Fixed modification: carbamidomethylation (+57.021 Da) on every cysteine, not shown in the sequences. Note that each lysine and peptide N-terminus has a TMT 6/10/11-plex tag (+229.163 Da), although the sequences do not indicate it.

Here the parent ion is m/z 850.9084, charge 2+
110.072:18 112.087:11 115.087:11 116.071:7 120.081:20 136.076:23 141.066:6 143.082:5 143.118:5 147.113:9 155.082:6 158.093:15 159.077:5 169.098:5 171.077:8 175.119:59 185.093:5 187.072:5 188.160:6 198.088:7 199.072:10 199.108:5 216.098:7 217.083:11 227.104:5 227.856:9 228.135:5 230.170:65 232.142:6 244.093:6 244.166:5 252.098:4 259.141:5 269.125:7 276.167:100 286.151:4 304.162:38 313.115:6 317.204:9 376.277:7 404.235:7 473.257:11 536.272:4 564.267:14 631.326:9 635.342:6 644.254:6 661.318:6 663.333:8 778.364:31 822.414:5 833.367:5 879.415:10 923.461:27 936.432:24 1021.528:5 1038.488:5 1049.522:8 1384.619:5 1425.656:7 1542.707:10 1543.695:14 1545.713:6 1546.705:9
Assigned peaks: y1 = 175.119, y2 = 276.167, y7 = 822.414, y8 = 923.461, y9 = 1038.488, y12 = 1384.619, b1 = 317.204, b2 = 404.235, b3 = 564.267, b4 = 663.333, b5 = 778.364, b6 = 879.415, b7 = 936.432, b8 = 1049.522, b11 = 1425.656, y1-NH3 = 158.093, y2-NH3 = 259.141, a3 = 536.272, a4 = 635.342, a8 = 1021.528, TG-H2O internal = 141.066, TG internal = 159.077, DT-H2O internal = 199.072, DT internal = 217.083, IN internal = 228.135, immonium R-NH3 = 112.087, immonium F = 120.081, cleaved tag = 230.170
Match: SSCVDTGINFDTR 99%
Chemical formula: C67[13C]4H114N19[15N]O26S
Calculated monoisotopic mass: 1699.8038 Da
Protein match: NADPH:adrenodoxin oxidoreductase, mitochondrial (dare, Q9V3T9)
Position in protein: 338-350
Species: Drosophila melanogaster
Neutral mass: 1699.802 Da
Order not fixed by the main ion series: N9-D11

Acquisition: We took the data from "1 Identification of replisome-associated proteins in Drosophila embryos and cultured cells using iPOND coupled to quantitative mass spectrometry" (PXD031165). Species sampled: Drosophila melanogaster. Sample details: extract: iPOND streptavidin pull-down of EdU-labelled nascent chromatin; multiplexed conditions: EdU pulse and thymidine chase replicates. The proteins were cleaved with trypsin. Ion dissociation was performed by HCD.